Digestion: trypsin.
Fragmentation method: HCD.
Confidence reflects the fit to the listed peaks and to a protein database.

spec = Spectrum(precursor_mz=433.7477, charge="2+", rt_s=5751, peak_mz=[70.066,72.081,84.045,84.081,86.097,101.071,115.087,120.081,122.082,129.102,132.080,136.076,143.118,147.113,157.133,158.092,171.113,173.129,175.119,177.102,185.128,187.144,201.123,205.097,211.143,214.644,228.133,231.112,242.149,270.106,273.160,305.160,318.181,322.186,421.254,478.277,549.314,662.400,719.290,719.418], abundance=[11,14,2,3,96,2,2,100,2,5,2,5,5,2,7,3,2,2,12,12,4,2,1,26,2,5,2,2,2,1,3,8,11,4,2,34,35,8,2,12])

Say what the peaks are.
72.081 V immonium; 86.097 L/I immonium; 120.081 F immonium; 143.118 GL-CO internal; 157.133 LA-CO internal; 158.092 y1-NH3; 171.113 GL internal; 175.119 y1; 177.102 a2; 185.128 LA internal; 205.097 b2; 228.133 AGV internal; 242.149 GLA internal; 305.160 y2-NH3; 318.181 b3; 322.186 y2; 421.254 y3; 478.277 y4; 549.314 y5; 662.400 y6; 719.418 y7

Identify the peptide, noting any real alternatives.
FGLAGVFR 0.99

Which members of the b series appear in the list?
b2 and b3.

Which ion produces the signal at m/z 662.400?
m/z 662.400 represents y6, namely the last 6 residues (LAGVFR), charge 1+.

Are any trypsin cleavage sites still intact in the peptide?
No, none.